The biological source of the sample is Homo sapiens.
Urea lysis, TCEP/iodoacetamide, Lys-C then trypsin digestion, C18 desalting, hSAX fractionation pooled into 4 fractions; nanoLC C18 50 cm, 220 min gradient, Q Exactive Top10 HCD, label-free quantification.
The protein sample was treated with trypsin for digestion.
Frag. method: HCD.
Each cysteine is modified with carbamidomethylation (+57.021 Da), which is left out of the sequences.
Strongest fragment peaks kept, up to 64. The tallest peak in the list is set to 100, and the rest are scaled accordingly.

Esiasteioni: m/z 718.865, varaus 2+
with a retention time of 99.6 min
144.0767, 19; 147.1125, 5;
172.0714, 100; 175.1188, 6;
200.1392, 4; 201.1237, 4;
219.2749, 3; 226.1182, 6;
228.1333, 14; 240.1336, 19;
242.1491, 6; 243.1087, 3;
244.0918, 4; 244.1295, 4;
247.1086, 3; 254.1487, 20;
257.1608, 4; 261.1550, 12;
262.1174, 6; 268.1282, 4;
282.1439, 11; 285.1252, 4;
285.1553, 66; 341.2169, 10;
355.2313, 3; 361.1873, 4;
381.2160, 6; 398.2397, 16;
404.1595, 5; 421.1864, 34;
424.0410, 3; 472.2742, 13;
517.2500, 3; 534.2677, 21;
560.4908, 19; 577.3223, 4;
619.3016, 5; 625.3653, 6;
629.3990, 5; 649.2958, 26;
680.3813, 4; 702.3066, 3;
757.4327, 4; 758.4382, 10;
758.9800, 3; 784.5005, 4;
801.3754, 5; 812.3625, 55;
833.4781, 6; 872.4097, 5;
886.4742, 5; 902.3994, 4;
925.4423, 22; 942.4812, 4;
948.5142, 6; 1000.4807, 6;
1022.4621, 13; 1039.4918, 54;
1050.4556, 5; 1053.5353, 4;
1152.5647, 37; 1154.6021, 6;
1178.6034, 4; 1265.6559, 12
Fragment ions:
| m/z | ion |
|---|---|
| 147.1125 | y1 +K |
| 261.1550 | y2 +N |
| 421.1864 | y3 +C |
| 534.2677 | y4 +L |
| 649.2958 | y5 +D |
| 812.3625 | y6 +Y |
| 925.4423 | y7 +I |
| 1039.4918 | y8 +N |
| 1152.5647 | y9 +L |
| 1265.6559 | y10 +I |
| 172.0714 | b1 +(+43.01)-Q |
| 285.1553 | b2 +I |
| 398.2397 | b3 +L |
| 625.3653 | b5 +NI |
| 244.1295 | y2-NH3 |
| 404.1595 | y3-NH3 |
| 1022.4621 | y8-NH3 |
| 268.1282 | b2-NH3 |
| 381.2160 | b3-NH3 |
| 144.0767 | a1 |
| 257.1608 | a2 |
| 200.1392 | internal LN-CO |
| 228.1333 | internal LN |
| 341.2169 | internal ILN |
Best candidate: (+43.01)-QILNIYDLCNK
Conf.: almost certain, 99%
Modified residues: carbamylation on the N-terminus | Share of listed intensity explained: 69% | Backbone bonds with an ion: 10 of 10 | Order taken from the database: none